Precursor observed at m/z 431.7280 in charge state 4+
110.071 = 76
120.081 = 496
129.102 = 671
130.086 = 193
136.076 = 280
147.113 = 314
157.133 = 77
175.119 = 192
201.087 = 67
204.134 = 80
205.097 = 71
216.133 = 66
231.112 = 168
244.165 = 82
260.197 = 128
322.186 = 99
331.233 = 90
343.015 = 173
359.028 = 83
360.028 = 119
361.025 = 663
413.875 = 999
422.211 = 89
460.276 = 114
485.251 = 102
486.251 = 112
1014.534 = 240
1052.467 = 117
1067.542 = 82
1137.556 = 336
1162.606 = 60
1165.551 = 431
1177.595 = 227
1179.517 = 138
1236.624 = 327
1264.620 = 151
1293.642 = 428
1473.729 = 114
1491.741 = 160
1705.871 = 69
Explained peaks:
y1-H2O 129.102
b10 1165.551
a10 1137.556
a11 1236.624
y1 147.113
y1-NH3 130.086
y13-NH3 1491.741
b11 1264.620
y2 260.197
b9 1052.467
y4 460.276
y3 331.233
b11^3 422.211
y9 1067.542
b2 216.133
y10-H2O 1162.606
Assignment: SKQEALKNDLVEALK with a calcium ion in place of two protons (+37.947 Da); the site is not settled, 0.90
Protein: F-actin-capping protein subunit beta (CAPZB, P47756)
Residues: 253-267

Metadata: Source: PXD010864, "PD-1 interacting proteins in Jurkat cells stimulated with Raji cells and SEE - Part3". The sample originates from Homo sapiens. Sample details: strain: Jurkat T cells with Raji B cells; material: cell lysate; extract: Strep-Tactin affinity purification of PD-1 complexes. enzyme=trypsin. Acquisition was done on Orbitrap Fusion Lumos. Fragment m/z values are singly charged equivalents where a charge could be assigned, and as recorded otherwise.